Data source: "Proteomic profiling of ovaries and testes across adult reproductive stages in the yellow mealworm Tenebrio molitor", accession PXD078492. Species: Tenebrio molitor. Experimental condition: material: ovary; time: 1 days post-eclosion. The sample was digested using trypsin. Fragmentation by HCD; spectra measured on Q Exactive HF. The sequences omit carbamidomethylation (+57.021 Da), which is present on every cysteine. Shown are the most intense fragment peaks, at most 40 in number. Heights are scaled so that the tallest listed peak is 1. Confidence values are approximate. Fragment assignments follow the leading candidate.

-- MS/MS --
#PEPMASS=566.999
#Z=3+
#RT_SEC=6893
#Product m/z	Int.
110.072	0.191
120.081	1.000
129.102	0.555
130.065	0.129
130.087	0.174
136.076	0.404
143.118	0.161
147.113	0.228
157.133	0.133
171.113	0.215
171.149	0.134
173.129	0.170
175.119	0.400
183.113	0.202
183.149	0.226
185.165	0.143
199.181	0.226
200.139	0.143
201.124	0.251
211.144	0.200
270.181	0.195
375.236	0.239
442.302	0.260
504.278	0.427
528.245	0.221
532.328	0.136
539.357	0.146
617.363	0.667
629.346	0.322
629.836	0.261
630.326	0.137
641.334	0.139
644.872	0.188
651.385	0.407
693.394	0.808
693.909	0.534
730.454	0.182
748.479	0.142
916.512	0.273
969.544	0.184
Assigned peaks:
- 175.119: y1 +R
- 375.236: y3 +LS
- 504.278: y4 +E
- 617.363: y5 +L
- 730.454: y6 +I
- 916.512: y8 +GE
- 629.346: y11²⁺ +PPF
- 442.302: b4
- 539.357: b5 +P
- 270.181: b5²⁺
- 969.544: b9
- 528.245: internal PPFGE
- 641.334: internal PPFGEI
- 120.081: Imm-F
Top hit: KISIPPFGEILELSR
Confidence: 99%
Mods: none; Molecular formula: C79H131N19O22; Matched intensity: 42%; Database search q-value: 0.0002; Precursor neutral mass: 1697.975 Da; Residues whose order the peaks leave open: K1-I4, P6-F7, G8-E9, L13-S14